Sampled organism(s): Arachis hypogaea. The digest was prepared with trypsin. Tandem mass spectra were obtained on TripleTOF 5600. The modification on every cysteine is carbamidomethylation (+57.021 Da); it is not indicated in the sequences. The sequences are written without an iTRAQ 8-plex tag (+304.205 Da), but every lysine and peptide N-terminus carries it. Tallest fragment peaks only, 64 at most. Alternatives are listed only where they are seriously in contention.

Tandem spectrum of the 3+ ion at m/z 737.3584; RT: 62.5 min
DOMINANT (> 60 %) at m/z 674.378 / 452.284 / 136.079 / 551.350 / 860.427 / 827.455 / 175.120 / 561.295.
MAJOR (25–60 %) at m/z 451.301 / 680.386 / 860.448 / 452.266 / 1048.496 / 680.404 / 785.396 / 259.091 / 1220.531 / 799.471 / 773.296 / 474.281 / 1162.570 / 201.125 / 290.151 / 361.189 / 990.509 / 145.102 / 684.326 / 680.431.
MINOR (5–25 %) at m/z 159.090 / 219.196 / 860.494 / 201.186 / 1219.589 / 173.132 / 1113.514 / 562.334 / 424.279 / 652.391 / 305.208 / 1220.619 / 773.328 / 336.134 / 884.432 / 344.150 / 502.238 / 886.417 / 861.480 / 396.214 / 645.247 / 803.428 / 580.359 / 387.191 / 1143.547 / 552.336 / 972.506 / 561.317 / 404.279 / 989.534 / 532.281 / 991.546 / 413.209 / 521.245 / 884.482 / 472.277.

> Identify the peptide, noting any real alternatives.
FVEFYGDGMGELSLADR
Estimated confidence: 99%

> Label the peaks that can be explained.
175.120 -> y1, 290.151 -> y2, 361.189 -> y3, 561.295 -> y5, 674.378 -> y6, 803.428 -> y7, 860.448 -> y8, 1048.496 -> y10, 452.284 -> b1, 551.350 -> b2, 680.386 -> b3, 827.455 -> b4, 990.509 -> b5, 1162.570 -> b7, 1219.589 -> b8, 344.150 -> y3-NH3, 972.506 -> b5-H2O, 424.279 -> a1, 652.391 -> a3, 136.079 -> immonium Y

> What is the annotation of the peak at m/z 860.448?
The m/z 860.448 peak is y8, meaning the last 8 residues (GELSLADR), charge 1+.

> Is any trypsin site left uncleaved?
No site was missed.

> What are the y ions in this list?
y1, y2, y3, y5, y6, y7, y8 and y10.